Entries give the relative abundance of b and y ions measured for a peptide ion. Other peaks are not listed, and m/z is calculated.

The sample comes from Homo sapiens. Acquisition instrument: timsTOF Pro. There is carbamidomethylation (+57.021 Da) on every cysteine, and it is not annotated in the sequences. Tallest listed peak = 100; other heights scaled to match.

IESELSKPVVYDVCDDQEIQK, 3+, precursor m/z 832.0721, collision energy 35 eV
243.134	49	b2
275.171	18	y2
330.166	40	b3
459.209	40	b4
517.298	25	y4
518.224	67	y8++
572.293	45	b5
645.357	39	y5
659.325	18	b6
680.853	79	b12++
706.804	43	y11++
730.388	29	b13++
760.384	34	y6
787.420	23	b7
867.916	24	b15++
875.411	100	y7
961.962	24	y16++
983.541	41	b9
989.459	17	b17++
1018.504	36	y17++
1035.441	34	y8
1082.609	26	b10
1083.025	33	y18++
1126.541	4	y19++
1134.510	35	y9
1174.552	30	b20++
1191.062	36	y20++
1249.536	39	y10
1360.699	16	b12
1412.600	21	y11
1459.768	42	b13

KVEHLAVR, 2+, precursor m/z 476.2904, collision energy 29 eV
345.224	84	y3
357.213	41	b3
458.309	81	y4
595.367	100	y5
607.356	60	b5
724.410	54	y6
823.478	81	y7

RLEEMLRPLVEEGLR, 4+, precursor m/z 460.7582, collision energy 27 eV
288.203	46	y2
345.224	52	y3
399.235	35	b3
408.235	45	y7++
464.755	100	b7++
474.267	59	y4
513.282	54	b8++
528.278	52	b4
569.824	57	b9++
591.354	74	y10++
603.310	65	y5
619.358	37	b10++
656.874	69	y11++
659.318	29	b5
683.879	91	b11++
702.378	35	y6
772.402	48	b6
912.515	22	y8

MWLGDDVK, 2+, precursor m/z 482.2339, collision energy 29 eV
246.181	39	y2
318.127	39	b2
361.208	51	y3
431.211	42	b3
476.235	21	y4
533.257	61	y5
646.341	92	y6
718.286	44	b6
832.420	100	y7

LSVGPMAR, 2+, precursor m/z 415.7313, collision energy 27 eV
246.156	100	y2
377.197	78	y3
474.249	84	y4
531.271	90	y5
630.339	76	y6
717.371	100	y7

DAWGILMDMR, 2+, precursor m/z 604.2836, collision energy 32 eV
430.172	76	b4
552.227	54	y4
665.311	79	y5
778.395	58	y6
835.416	100	y7
1021.496	39	y8

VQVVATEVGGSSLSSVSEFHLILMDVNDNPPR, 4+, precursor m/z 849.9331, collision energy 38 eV
228.134	54	b2
272.172	34	y2
327.203	24	b3
369.224	31	y3
426.271	38	b4
483.267	26	y4
497.308	54	b5
529.240	45	y9++
598.294	28	y5
712.337	23	y6
727.398	28	b7
811.406	27	y7
826.467	29	b8
883.488	13	b9
905.451	71	y15++
926.433	29	y8
940.510	25	b10
948.967	28	y16++
998.501	46	y17++
1001.000	42	b20++
1042.017	45	y18++
1057.473	100	y9
1057.542	53	b21++
1085.533	51	y19++
1114.574	13	b12
1142.076	32	y20++
1170.557	28	y10
1185.592	27	y21++
1283.641	29	y11

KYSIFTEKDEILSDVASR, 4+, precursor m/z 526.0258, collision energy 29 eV
292.166	30	b2
333.188	34	y3
379.198	11	b3
432.257	43	y4
492.282	45	b4
547.283	56	y5
556.785	42	b9++
621.306	38	b10++
634.315	100	y6
639.350	17	b5
677.848	42	b11++
747.400	10	y7
835.420	31	b14++
869.440	20	b7
989.526	29	y9

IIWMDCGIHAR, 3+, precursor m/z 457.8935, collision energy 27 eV
246.156	72	y2
383.215	80	y3
413.255	73	b3
414.693	69	y7++
496.299	76	y4
553.320	46	y5
573.253	90	y9++
713.351	100	y6
828.378	70	y7
876.374	57	b7
959.419	58	y8

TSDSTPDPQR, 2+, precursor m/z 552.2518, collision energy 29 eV
303.178	26	y2
391.146	36	b4
400.230	34	y3
492.194	42	b5
612.310	100	y5
713.358	37	y6
800.390	30	y7
915.417	32	y8
1002.449	17	y9